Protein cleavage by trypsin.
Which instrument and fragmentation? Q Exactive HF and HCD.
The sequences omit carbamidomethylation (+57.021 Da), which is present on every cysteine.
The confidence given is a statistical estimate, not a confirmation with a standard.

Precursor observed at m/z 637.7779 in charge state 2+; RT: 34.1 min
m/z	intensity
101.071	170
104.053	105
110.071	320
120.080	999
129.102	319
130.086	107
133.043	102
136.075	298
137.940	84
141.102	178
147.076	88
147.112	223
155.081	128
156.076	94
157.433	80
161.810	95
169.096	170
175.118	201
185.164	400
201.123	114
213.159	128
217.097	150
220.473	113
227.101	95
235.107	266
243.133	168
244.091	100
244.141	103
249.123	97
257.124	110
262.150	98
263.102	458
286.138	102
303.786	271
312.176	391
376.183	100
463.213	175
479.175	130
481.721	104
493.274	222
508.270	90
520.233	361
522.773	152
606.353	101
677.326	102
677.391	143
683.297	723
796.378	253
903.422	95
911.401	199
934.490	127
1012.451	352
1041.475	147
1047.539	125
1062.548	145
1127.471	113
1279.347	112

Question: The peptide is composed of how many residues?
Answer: Number of residues: 12.

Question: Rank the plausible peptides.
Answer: FDTDIYGSGGDK
Posterior probability: 99%

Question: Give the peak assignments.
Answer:
m/z 147.11: y1
m/z 376.18: y4
m/z 463.21: y5
m/z 520.23: y6
m/z 683.30: y7
m/z 796.38: y8
m/z 911.40: y9
m/z 1012.45: y10
m/z 1127.47: y11
m/z 263.10: b2
m/z 479.18: b4
m/z 129.10: y1-18
m/z 130.09: y1-17
m/z 235.11: a2
m/z 120.08: imm. F
m/z 136.08: imm. Y